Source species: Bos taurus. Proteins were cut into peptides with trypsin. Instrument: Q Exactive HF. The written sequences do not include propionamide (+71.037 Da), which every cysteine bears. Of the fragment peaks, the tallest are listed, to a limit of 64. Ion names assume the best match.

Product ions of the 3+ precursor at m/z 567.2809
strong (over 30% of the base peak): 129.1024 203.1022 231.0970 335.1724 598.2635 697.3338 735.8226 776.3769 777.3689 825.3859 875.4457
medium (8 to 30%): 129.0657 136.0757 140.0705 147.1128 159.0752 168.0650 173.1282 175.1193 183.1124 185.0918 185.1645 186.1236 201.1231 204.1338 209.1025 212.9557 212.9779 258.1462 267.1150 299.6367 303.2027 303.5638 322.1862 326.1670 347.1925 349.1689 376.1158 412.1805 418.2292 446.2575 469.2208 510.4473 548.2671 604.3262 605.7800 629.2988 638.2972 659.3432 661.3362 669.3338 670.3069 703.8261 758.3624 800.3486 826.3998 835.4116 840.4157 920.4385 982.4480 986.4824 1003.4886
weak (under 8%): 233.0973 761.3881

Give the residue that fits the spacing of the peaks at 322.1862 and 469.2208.
Observed difference: 147.0346. Matching residue: methionine (M) with oxidation. Residue mass: 147.0354.

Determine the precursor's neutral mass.
Applying (m/z − 1.00728) × 3 yields 1698.821 Da.

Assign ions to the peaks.
147.1128: y(1)
347.1925: y(3)
446.2575: y(4)
604.3262: y(6)
776.3769: y(8)
875.4457: y(9)
1003.4886: y(10)
209.1025: b(2)
322.1862: b(3)
469.2208: b(4)
598.2635: b(5)
299.6367: b(5)^2
697.3338: b(6)
349.1689: b(6)^2
825.3859: b(7)
777.3689: b(15)^2
129.1024: y(1)-H2O
258.1462: y(2)-H2O
758.3624: y(8)-H2O
986.4824: y(10)-NH3
761.3881: b(7)-CH4SO
669.3338: a(6)

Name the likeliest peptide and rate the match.
AHLM[Oxidation]EVQVN[Deamidated]GGTVAEK (98%)

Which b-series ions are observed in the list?
b2, b3, b4, b5, b6, b7 and b15.

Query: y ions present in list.
y1, y3, y4, y6, y8, y9 and y10.

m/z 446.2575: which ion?
Identity of m/z 446.2575: y(4) - the last 4 residues (VAEK), charge 1+.